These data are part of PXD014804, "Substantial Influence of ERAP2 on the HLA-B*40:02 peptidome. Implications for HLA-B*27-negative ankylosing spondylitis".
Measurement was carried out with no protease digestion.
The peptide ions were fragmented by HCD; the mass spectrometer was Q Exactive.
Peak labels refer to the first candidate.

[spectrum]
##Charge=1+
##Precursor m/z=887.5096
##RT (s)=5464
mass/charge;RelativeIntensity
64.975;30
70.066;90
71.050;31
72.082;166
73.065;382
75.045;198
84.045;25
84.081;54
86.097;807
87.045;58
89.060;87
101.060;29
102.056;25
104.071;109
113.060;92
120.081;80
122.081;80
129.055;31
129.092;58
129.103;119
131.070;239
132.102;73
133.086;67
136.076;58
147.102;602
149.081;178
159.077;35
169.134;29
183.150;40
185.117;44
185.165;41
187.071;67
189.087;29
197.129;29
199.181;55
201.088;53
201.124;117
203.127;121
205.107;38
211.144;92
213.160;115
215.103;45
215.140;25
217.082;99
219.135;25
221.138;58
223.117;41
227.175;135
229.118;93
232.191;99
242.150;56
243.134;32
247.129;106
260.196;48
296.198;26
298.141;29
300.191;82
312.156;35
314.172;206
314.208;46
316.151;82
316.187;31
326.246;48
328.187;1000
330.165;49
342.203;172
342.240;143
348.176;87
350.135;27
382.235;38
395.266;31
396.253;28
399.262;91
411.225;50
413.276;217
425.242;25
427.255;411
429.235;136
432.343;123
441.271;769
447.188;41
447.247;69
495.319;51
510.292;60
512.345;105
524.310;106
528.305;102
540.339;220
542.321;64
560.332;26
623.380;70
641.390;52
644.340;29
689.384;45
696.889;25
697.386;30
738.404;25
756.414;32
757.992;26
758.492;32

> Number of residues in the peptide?
8 residues in total.

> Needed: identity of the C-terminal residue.
Leucine or isoleucine, L/I.

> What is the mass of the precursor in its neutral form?
Mass (neutral) 886.502 Da, computed as (m/z − 1.00728) × 1.

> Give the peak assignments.
y1 at 132.102, y2 at 247.129, y3 at 348.176, y4 at 447.247, y5 at 560.332, b2 at 215.103, b3 at 328.187, b4 at 441.271, b5 at 540.339, b6 at 641.390, b7 at 756.414, y2-H2O at 229.118, y3-H2O at 330.165, y4-H2O at 429.235, y5-H2O at 542.321, b6-H2O at 623.380, b7-H2O at 738.404, a3 at 300.191, a4 at 413.276, a5 at 512.345, internal IVT-H2O at 296.198, internal VTD-H2O at 298.141, internal IVT at 314.208, internal VTD at 316.151, internal IIV at 326.246, internal DII at 342.203, immonium V at 72.082, immonium L/I at 86.097

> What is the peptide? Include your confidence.
VDIIVTDL
How sure: confident
Alternatives: -

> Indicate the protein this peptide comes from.
tRNA (guanine(6)-N(2))-methyltransferase THUMP3 (THUMPD3, Q9BV44), residues 400 to 407.

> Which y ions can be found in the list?
y1, y2, y3, y4 and y5.

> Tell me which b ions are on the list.
b2, b3, b4, b5, b6 and b7.